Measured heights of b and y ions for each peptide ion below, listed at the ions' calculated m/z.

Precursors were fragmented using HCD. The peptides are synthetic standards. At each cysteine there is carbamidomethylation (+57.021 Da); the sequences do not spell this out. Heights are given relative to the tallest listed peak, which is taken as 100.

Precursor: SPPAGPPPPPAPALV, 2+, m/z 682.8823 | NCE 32
118.086 4 y1
185.092 3 b2
231.170 25 y2
282.145 1 b3
353.182 3 b4
399.260 30 y4
410.203 6 b5
507.256 7 b6
604.309 11 b7
664.403 4 y7
701.362 9 b8
761.456 4 y8
798.414 4 b9
895.467 2 b10
966.504 100 b11
1134.594 38 b13
1247.678 3 b14

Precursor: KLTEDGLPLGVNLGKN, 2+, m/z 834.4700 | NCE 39
133.061 19 y1
242.186 45 b2
261.156 71 y2
318.177 89 y3
343.234 17 b3
427.735 11 b8^2+
431.261 40 y4
472.277 10 b4
512.787 6 b10^2+
545.304 55 y5
587.304 23 b5
644.325 16 b6
701.394 32 y7
757.409 100 b7
854.462 12 b8
911.531 66 y9
967.546 12 b9
1024.567 37 b10
1123.636 12 b11
1237.679 6 b12

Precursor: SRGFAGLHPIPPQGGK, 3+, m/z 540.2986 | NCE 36
147.113 4 y1
195.111 2 y4^2+
204.134 3 y2
244.140 2 b2
261.156 7 y3
292.164 7 y6^2+
389.214 2 y4
397.232 1 y8^2+
413.720 19 b8^2+
462.246 5 b9^2+
465.761 1 y9^2+
486.267 13 y5
518.788 11 b10^2+
567.314 2 b11^2+
576.289 13 b6
583.320 100 y6
586.333 1 y12^2+
689.373 54 b7
696.404 3 y7
793.457 11 y8
826.432 19 b8
923.485 1 b9
1036.569 5 b10

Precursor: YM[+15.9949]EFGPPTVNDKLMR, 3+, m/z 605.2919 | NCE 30
175.119 21 y1
306.159 3 y2
311.106 34 b2
388.708 4 y6^2+
419.243 4 y3
440.149 17 b3
537.292 15 y9^2+
547.338 13 y4
585.819 100 y10^2+
614.329 92 y11^2+
644.238 8 b5
662.365 11 y5
687.864 34 y12^2+
752.385 43 y13^2+
776.408 37 y6
825.903 9 y14^2+
875.477 11 y7
976.524 14 y8
1073.577 37 y9
1227.651 8 y11

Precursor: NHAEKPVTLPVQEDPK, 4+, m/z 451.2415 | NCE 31
147.113 14 y1
244.166 100 y2
252.109 17 b2
323.146 5 b3
359.193 5 y3
388.706 8 b7^2+
439.230 12 b8^2+
452.189 6 b4
495.772 52 b9^2+
520.267 2 b14^3+
544.298 10 b10^2+
580.284 2 b5
593.833 3 b11^2+
616.294 29 y5
776.405 7 b7
990.537 2 b9

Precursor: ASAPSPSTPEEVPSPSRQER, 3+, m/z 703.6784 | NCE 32
159.076 7 b2
175.119 9 y1
478.749 5 y8^2+
528.283 11 y9^2+
592.805 4 y10^2+
657.326 2 y11^2+
705.852 55 y12^2+
756.376 16 y13^2+
799.892 16 y14^2+
839.408 5 b17^2+
848.418 100 y15^2+
891.935 43 y16^2+
940.461 72 y17^2+
975.979 8 y18^2+

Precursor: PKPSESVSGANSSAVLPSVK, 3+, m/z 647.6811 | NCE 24
147.113 9 y1
226.155 8 b2
333.213 3 y3
357.231 5 y7^2+
400.747 5 y8^2+
406.711 5 b8^2+
430.266 98 y4
435.222 7 b9^2+
444.263 5 y9^2+
470.740 11 b10^2+
501.285 7 y10^2+
527.762 32 b11^2+
539.282 8 b5
543.350 62 y5
571.278 48 b12^2+
608.830 6 y13^2+
614.794 9 b13^2+
626.314 14 b6
650.312 16 b14^2+
699.847 8 b15^2+
713.456 100 y7
725.383 22 b7
756.389 6 b16^2+
800.488 74 y8
812.415 20 b8
869.436 26 b9
887.520 38 y9
922.492 4 y19^2+
940.473 45 b10
1001.563 19 y10
1054.516 18 b11
1141.548 8 b12
1299.618 4 b14